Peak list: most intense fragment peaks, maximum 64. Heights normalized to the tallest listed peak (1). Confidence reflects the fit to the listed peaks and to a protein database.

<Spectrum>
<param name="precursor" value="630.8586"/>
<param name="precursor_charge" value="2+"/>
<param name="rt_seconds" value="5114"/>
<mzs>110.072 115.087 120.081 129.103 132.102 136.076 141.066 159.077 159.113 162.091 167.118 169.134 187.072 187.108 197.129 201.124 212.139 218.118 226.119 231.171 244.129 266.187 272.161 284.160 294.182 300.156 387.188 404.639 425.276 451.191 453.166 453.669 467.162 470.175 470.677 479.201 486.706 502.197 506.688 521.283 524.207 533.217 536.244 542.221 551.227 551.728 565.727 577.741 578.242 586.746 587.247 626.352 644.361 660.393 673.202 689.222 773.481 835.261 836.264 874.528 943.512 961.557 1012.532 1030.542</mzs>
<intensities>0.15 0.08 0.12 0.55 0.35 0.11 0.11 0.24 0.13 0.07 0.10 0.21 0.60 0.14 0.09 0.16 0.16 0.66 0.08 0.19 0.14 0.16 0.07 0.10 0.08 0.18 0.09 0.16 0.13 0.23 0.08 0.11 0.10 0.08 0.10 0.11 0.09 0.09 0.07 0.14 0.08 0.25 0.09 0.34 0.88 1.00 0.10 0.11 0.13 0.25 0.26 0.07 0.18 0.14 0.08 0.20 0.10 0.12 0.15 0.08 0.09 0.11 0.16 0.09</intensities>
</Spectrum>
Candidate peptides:
- GEISTIDKVSVL (confidence 99%)
Mods: none
Formula: C55H97N13O20
Calculated mass: 1259.6973 Da
Error: +4.3 ppm
Share of listed intensity explained: 21%
Bond coverage: 8 of 11
Protein: Prolyl 4-hydroxylase subunit alpha-1 (P4HA1, P13674)
Position in protein: 197-208
Species: Homo sapiens
Ion assignments:
ion	m/z
y(1)	132.102
a(2)	159.077
b(2)	187.072
y(2)	231.171
a(3)	272.161
b(3)	300.156
b(4)	387.188
y(6)	660.393
y(7)	773.481
y(8)	874.528
b(9)	943.512
y(9)	961.557
b(10)-18	1012.532
b(10)	1030.542

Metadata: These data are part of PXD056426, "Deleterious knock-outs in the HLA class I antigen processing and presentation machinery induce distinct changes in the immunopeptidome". Material from Homo sapiens was analysed. Sample details: strain: HAP1; material: cultured cells; extract: HLA class I immunopeptides (W6/32 immunoprecipitation). Peptides analyzed as is, no protease digest. Instrument used: Q Exactive HF. Fragmentation used: HCD.